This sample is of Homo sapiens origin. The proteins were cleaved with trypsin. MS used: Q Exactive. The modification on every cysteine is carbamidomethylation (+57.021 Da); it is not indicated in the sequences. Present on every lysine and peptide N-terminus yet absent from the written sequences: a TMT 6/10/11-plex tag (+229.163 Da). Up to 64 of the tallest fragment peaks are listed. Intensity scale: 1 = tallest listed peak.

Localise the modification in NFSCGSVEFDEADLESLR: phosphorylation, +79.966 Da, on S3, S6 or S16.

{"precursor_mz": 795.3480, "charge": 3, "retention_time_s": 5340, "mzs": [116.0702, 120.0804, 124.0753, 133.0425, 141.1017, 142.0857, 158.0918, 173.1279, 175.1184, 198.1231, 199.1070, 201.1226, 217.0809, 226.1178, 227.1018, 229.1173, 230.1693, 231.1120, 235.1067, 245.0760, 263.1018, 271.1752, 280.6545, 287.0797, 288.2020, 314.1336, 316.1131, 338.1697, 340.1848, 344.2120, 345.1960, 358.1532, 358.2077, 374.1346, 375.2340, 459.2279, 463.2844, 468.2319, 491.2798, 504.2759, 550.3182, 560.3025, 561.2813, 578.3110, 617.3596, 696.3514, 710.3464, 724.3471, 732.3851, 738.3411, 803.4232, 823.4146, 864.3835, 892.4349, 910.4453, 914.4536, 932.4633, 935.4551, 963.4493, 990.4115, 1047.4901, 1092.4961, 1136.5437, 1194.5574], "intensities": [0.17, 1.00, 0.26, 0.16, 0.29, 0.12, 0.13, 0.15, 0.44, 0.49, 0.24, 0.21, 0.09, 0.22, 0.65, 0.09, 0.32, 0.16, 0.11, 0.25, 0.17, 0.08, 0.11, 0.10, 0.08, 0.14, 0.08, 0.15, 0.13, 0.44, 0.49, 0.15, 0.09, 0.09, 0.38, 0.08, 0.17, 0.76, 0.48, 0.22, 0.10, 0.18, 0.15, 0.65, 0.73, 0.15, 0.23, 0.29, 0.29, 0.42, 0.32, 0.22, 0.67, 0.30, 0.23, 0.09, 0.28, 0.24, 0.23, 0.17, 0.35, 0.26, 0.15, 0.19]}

There is a fit between b3+ at 578.3110 and b4+ at 738.3411 and S6, and none between b3+ at 578.3110 and b4+ at 738.3411 and S3. Evidence: y3+ at 375.2340, y5+ at 617.3596 and y9+ at 1047.4901. Fits S6. Does not fit S16. So it is S6: NFSCGS(+79.97)VEFDEADLESLR.

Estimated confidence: 0.99
Labelled peaks: {"y1+": 175.12, "y2+": 288.20, "y3+": 375.23, "y4+": 504.28, "y5+": 617.36, "y6+": 732.39, "y7+": 803.42, "y8+": 932.46, "y9+": 1047.49, "y10+": 1194.56, "b1+": 344.21, "b2+": 491.28, "b3+": 578.31, "b4+": 738.34, "y1-NH3+": 158.09, "y2-NH3+": 271.18, "y3-NH3+": 358.21, "y8-H2O+": 914.45, "b3-H2O+": 560.30, "b3-NH3+": 561.28, "b6-H3PO4+": 864.38, "b7-H3PO4+": 963.45, "b8-H3PO4+": 1092.50, "a2+": 463.28, "a3+": 550.32, "a4+": 710.35, "int SL-CO": 173.13, "int SL": 201.12, "int ES": 217.08, "int VE": 229.12, "int FS": 235.11, "int DE": 245.08, "int FD": 263.10, "int DEA": 316.11, "F immonium": 120.08, "C(cam) immonium": 133.04, "cleaved tag": 230.17}